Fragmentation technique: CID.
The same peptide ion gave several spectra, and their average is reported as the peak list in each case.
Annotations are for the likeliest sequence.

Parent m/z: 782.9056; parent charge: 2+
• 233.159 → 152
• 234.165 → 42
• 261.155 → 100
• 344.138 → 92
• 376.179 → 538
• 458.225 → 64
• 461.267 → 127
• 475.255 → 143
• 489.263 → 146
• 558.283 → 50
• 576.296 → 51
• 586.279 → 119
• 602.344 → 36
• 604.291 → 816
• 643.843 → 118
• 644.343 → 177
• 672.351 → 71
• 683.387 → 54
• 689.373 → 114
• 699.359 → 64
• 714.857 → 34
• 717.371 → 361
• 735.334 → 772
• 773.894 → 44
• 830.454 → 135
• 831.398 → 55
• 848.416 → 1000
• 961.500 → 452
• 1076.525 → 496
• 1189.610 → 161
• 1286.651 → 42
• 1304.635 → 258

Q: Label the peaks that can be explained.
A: 475.255: y4; 735.334: y6 +ME; 848.416: y7 +L; 1076.525: y9 +DI; 1189.610: y10 +L; 1304.635: y11 +D; 261.155: b2 +FL; 376.179: b3 +D; 489.263: b4 +L; 604.291: b5 +D; 717.371: b6 +I; 830.454: b7 +L; 961.500: b8 +M; 458.225: y4-NH3; 831.398: y7-NH3; 586.279: b5-H2O; 699.359: b6-H2O; 233.159: a2; 461.267: a4; 576.296: a5; 689.373: a6; 773.894: parent-H2O^2; 344.138: DLD internal; 234.165: a2 isotope

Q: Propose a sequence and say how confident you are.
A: FLDLDILMENVSR
Certainty: firm, 99%
Next best: none in contention